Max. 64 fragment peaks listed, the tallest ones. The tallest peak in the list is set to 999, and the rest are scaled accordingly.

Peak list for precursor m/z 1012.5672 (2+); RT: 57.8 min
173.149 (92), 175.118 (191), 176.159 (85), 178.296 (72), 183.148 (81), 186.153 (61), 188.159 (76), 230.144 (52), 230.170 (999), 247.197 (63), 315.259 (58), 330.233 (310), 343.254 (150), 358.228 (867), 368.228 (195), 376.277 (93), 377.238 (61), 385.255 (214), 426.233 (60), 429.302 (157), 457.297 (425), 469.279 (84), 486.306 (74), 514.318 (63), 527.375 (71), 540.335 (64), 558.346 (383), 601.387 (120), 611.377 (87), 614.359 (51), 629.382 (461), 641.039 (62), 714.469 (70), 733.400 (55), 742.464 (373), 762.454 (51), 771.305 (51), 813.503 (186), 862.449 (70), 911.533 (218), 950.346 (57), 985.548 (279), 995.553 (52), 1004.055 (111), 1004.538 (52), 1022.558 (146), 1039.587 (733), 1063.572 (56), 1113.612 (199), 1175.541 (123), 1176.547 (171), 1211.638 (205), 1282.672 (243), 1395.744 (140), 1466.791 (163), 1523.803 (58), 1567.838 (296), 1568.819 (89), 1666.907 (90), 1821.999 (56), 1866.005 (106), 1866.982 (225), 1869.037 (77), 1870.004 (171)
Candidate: [TMT6plex]-QVTALAGDQPTVQTPLR, 99%
PTMs: a TMT 6/10/11-plex tag on the N-terminus; Calculated mass: 2023.1265 Da; Precursor mass error: -3.3 ppm; Protein: Filamin-A (Flna, Q8BTM8); Location: 1737-1753; Stretches of unproven order: G7-D8, P10-V12, P15-L16
Peak labels: y1 175.118 | intact tag 230.170 | a1 330.233 | b1 358.228 | y3-NH3 368.228 | y3 385.255 | internal QPTV 426.233 | a2 429.302 | b2 457.297 | y4-NH3 469.279 | y4 486.306 | b3-H2O 540.335 | b3 558.346 | a4 601.387 | b4-H2O 611.377 | y5 614.359 | b4 629.382 | a5 714.469 | b5 742.464 | b6 813.503 | y8 911.533 | b8 985.548 | parent-NH3^2+ 1004.055 | y9-NH3 1022.558 | y9 1039.587 | b9 1113.612 | y11 1211.638 | y12 1282.672 | y13 1395.744 | y14 1466.791 | y15 1567.838 | y16 1666.907

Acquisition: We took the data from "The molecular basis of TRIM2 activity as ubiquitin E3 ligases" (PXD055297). The study covers Homo sapiens and Mus musculus. Recorded for this sample: method: TMT isobaric labelling, high pH reversed-phase fractionation, nanoLC-MS/MS DDA; fraction: fraction 10. enzyme=trypsin. Tandem mass spectra were obtained by HCD.